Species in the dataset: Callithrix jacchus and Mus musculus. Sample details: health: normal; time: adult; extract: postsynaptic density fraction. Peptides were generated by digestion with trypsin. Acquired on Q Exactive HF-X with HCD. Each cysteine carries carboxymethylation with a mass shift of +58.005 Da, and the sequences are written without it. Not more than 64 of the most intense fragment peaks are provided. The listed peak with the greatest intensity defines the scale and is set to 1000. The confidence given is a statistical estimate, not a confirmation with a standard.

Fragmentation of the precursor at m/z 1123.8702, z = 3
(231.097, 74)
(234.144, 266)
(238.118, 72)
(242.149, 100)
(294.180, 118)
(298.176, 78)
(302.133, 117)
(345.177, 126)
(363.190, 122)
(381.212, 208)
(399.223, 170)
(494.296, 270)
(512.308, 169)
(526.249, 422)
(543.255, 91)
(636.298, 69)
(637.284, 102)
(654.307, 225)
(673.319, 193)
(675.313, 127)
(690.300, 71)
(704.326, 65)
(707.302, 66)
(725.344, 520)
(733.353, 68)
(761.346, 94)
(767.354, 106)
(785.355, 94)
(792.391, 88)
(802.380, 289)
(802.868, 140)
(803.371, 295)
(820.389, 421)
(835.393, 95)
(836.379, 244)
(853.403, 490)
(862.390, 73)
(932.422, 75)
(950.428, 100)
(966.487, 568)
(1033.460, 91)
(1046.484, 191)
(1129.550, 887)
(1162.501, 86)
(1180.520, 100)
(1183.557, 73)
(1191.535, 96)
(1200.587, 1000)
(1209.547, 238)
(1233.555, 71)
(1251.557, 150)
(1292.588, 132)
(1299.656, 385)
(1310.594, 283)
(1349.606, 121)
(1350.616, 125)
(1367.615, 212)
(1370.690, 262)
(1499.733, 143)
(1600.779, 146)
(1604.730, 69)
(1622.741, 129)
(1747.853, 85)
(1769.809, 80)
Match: SPLTICFPEYTGPSAFTEAVAYIQAQYESK
Reliability: 99%
Competing matches: none close
Molecular formula: C154H225N33O50S
Bond coverage: 23 of 29
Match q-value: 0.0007
Organism: Callithrix jacchus
Observed mass: 3368.589 Da
Order not fixed by the main ion series: S1-L3, P8-E9, P13-A15, S29-K30
Peak assignments: 231.097 internal-TE, 234.144 y2, 242.149 internal-IQ, 298.176 b3, 302.133 internal-TEA, 345.177 y3-H2O, 363.190 y3, 381.212 b4-H2O, 399.223 b4, 494.296 b5-H2O, 512.308 b5, 526.249 y4, 636.298 y5-H2O, 637.284 y5-NH3, 654.307 y5, 673.319 b6, 725.344 y6, 733.353 internal-PLTICF, 792.391 a7, 802.380 b7-H2O, 820.389 b7, 835.393 y7-H2O, 836.379 y7-NH3, 853.403 y7, 966.487 y8, 1046.484 b9, 1129.550 y9, 1183.557 y10-NH3, 1191.535 b10-H2O, 1200.587 y10, 1209.547 b10, 1292.588 b11-H2O, 1299.656 y11, 1310.594 b11, 1349.606 b12-H2O, 1350.616 b12-H2O 13C, 1367.615 b12, 1370.690 y12, 1499.733 y13, 1600.779 y14, 1604.730 b15-H2O, 1622.741 b15, 1747.853 y15, 1769.809 b16